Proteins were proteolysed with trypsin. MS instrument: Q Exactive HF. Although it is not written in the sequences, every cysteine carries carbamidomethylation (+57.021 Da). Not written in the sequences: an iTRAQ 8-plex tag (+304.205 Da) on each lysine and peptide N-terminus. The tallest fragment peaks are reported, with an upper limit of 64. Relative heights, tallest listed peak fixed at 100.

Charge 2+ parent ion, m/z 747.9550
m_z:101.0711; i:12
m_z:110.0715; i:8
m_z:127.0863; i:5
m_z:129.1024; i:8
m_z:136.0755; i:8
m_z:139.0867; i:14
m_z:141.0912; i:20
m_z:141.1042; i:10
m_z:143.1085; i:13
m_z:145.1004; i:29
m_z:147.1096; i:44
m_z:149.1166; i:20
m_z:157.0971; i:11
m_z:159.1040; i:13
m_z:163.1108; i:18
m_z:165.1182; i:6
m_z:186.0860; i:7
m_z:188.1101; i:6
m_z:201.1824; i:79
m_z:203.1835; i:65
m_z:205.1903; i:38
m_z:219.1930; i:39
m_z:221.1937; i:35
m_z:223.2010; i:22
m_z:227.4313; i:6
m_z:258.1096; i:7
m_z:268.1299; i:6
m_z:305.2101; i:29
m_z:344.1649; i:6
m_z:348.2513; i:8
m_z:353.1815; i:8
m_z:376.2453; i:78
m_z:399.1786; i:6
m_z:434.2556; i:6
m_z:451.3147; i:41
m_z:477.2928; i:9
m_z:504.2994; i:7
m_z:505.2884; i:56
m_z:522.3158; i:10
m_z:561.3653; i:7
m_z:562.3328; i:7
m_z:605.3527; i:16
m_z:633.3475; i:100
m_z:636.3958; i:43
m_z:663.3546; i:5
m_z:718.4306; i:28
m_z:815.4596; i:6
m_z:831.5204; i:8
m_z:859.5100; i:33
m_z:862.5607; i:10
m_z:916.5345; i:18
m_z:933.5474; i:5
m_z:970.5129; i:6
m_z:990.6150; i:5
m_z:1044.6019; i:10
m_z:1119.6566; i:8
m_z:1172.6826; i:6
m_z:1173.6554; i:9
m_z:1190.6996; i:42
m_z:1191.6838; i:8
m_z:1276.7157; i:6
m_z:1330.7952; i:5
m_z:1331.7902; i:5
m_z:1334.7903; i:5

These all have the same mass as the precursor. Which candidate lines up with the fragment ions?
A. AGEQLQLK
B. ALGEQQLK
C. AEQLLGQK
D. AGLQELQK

C = AEQLLGQK.

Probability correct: 0.98
Labelled peaks:
  451.3147 y1
  636.3958 y3
  862.5607 y5
  990.6150 y6
  1119.6566 y7
  376.2453 b1
  505.2884 b2
  633.3475 b3
  859.5100 b5
  916.5345 b6
  1044.6019 b7
  561.3653 y2-H2O
  348.2513 a1
  477.2928 a2
  605.3527 a3
  831.5204 a5
  101.0711 imm Q
  305.2101 cleaved tag